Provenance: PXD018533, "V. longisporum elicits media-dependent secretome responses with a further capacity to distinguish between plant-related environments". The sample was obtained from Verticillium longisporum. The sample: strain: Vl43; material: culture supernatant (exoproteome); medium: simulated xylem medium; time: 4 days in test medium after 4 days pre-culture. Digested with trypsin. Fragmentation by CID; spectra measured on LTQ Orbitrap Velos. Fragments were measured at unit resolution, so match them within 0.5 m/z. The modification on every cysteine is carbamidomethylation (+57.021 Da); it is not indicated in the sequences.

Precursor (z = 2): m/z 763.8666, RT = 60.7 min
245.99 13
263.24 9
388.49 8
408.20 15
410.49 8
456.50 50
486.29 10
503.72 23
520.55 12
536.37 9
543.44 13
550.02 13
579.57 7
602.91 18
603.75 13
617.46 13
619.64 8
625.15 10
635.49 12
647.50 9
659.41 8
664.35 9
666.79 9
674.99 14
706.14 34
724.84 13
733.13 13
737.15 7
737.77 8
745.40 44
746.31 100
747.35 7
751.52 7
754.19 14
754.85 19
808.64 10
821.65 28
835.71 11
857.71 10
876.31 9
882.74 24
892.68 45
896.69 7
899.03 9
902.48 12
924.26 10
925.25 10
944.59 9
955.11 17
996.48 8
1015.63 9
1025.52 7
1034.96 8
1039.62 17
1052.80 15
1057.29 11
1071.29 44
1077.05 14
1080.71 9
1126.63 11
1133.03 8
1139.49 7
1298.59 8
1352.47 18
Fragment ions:
mz,ion
245.99,y2 +AR
456.50,y4 +PI
821.65,y6 +W[+31.9898]F
892.68,y7 +A
1039.62,y8 +F
520.55,y8²⁺
1126.63,y9 +S
706.14,b7
924.26,b8 +W[+31.9898]
1071.29,b9 +F
1352.47,b12 +PIA
754.85,prec-H2O²⁺
Match: GLDDSFAW[+31.9898]FPIAR (0.90)
Modified residues: dioxidation on W8; Monoisotopic mass: 1525.7201 Da; Precursor error: -1.0 ppm; Cleavages seen: 8 of 12; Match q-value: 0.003; Observed mass: 1525.719 Da; Order not shown by the fragments: G1-D4, P10-I11